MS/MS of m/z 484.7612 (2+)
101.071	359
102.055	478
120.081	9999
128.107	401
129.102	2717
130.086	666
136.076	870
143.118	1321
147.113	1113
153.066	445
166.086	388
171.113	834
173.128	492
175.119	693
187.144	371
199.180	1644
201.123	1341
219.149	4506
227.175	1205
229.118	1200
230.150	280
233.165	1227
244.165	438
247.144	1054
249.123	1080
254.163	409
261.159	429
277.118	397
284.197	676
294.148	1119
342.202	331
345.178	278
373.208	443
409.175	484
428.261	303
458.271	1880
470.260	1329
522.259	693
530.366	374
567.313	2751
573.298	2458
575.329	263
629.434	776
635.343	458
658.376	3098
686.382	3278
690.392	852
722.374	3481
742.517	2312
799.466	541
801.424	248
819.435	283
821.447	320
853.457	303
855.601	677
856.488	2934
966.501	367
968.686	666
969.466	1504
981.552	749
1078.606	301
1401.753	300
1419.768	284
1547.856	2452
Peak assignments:
147.113 y1
294.148 y2
409.175 y3
522.259 y4
635.343 y5
722.374 y6
821.447 y7
247.144 b2
129.102 y1-H2O
130.086 y1-NH3
230.150 y2-CH4SO
277.118 y2-NH3
345.178 y3-CH4SO
658.376 y6-CH4SO
219.149 a2
342.202 LLD internal
120.081 imm(F)
Candidates:
- FVSLLDM(+15.99)K (confidence 0.99)
Formula: C44H73N9O13S
Error: +3.1 ppm
Explained intensity: 41%
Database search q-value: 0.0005
Order not shown by the fragments: none

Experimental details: The sample comes from Nicotiana benthamiana. The digesting enzyme was trypsin. Fragment m/z values are singly charged equivalents where a charge could be assigned, and as recorded otherwise.